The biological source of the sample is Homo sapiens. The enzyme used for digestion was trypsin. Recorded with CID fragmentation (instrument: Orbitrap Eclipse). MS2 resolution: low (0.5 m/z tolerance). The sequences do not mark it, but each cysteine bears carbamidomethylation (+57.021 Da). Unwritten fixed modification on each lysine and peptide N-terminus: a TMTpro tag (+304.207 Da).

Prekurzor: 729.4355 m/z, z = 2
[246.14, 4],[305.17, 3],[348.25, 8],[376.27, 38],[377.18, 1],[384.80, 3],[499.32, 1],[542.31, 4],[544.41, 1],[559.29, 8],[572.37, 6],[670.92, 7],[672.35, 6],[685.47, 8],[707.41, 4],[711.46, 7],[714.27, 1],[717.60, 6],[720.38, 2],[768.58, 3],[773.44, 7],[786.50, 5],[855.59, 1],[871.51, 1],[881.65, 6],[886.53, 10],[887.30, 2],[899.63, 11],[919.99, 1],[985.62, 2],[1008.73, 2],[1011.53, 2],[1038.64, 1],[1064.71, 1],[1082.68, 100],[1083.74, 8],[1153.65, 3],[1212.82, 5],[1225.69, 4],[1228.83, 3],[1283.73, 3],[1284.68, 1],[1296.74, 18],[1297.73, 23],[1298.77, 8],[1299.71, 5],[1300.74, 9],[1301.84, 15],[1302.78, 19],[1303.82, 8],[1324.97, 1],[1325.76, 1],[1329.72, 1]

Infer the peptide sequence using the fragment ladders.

At charge 2+, a precursor m/z of 729.4355 gives a neutral mass of 1456.856 Da.

y ladder (C-terminus first), start = water + proton (19.018):
y2 246.14: +227.12 = maybe A + R, or L/I + N, or Q + V; order not shown
y? 559.29: +313.15 = a stretch that the mass alone does not identify
y? 672.35: +113.06 = L/I
y? 773.44: +101.09 = T
y? 886.53: +113.09 = L/I
y? 1082.68: +196.15 = maybe P + V; order not shown
From: last y ion; to: whole peptide (MH+); difference: 375.18 = A with the terminal +304.21

The b series is read from the N-terminus and starts from a proton (1.007):
b1 376.27: +375.26 = A with the terminal +304.21
b3 572.37: +196.10 = maybe P + V; order not shown
b4 685.47: +113.10 = L/I
b5 786.50: +101.03 = T
b6 899.63: +113.13 = L/I
b8 1083.74: +184.11 = maybe A + L/I, or P + S; order not shown
b9 1212.82: +129.08 = E
b10 1283.73: +70.91 = A
From: last b ion; to: whole peptide (MH+ - H2O); difference: 156.12 = R

Partial sequence: A<196.10>LTL<184.11>EAR. Any L could be I.

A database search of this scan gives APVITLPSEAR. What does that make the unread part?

PV accounts for the 196.10 gap (calc. 196.121).
PS accounts for the 184.11 gap (calc. 184.085).
Peptide mass: 1456.857 Da (calculated).

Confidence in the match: 0.99
Fragment assignments: 246.14 [y2] | 348.25 [a1] | 376.27 [b1] | 377.18 [b1 13C] | 542.31 [y5-17] | 544.41 [a3] | 559.29 [y5] | 572.37 [b3] | 672.35 [y6] | 685.47 [b4] | 720.38 [precursor-18(2+)] | 768.58 [b5-18] | 773.44 [y7] | 786.50 [b5] | 881.65 [b6-18] | 886.53 [y8] | 899.63 [b6] | 1082.68 [y10] | 1083.74 [b8] | 1212.82 [b9] | 1283.73 [b10] | 1284.68 [b10 13C]